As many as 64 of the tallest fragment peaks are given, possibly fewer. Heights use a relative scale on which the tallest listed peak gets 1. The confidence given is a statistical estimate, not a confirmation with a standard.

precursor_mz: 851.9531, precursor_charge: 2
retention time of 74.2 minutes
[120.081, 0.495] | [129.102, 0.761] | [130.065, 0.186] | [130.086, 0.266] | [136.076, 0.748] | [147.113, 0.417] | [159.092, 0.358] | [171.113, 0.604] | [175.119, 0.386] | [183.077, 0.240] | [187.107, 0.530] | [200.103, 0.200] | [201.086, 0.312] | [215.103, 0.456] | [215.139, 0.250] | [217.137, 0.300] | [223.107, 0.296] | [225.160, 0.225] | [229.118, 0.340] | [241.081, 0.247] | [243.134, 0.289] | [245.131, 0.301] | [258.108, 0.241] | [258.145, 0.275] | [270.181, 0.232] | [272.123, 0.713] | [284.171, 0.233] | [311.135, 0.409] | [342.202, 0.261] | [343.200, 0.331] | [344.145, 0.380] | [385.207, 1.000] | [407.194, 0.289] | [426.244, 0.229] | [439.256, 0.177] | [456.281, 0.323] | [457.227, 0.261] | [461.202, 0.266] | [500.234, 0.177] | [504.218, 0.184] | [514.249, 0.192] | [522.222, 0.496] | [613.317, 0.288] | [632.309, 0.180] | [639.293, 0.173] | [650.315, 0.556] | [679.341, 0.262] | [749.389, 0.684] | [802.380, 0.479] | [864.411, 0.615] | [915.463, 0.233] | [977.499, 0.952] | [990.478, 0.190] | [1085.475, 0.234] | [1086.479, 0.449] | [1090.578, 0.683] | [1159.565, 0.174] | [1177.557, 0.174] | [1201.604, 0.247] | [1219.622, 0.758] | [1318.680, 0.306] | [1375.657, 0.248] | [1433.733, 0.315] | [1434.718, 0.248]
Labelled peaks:
147.113 y1+ +K
407.194 y3+ +ME
522.222 y4+ +D
650.315 y5+ +K
749.389 y6+ +V
864.411 y7+ +D
977.499 y8+ +L
1090.578 y9+ +I
1219.622 y10+ +E
1318.680 y11+ +V
1433.733 y12+ +S[Formyl]
171.113 b2+ +LG
270.181 b3+ +V
385.207 b4+ +S[Formyl]
613.317 b6+ +VE
129.102 y1-H2O+
130.086 y1-NH3+
258.145 y2-H2O+
504.218 y4-H2O+
632.309 y5-H2O+
1201.604 y10-H2O+
187.107 int. VS[Formyl]-CO
215.103 int. VS[Formyl]
215.139 int. EI-CO
229.118 int. VE
243.134 int. EI
272.123 int. GVS[Formyl]
342.202 int. VEI
343.200 int. DVK
344.145 int. S[Formyl]VE
456.281 int. LDVK
457.227 int. S[Formyl]VEI
Call: LGVS[Formyl]VEILDVKDMEK (prob. 0.90)
PTMs: formylation on S4 | Formula: C74H127N17O26S | Theoretical neutral mass: 1701.8859 Da | Share of listed intensity explained: 61% | Order not fixed by the main ion series: L1-G2, M13-E14

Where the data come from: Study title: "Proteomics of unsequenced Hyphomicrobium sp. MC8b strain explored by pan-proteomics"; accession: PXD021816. Biological source: Hyphomicrobium sp. MC8b. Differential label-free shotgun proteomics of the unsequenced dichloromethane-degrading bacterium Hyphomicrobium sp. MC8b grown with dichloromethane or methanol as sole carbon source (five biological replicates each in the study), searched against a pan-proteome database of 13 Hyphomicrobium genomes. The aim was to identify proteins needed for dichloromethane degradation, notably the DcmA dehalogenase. Recorded for this sample: strain: MC8b; material: cells; medium: mineral minimal medium; time: exponential phase; genome: PRJEB40967. Digestion was done with trypsin. The spectra were recorded on Q Exactive HF.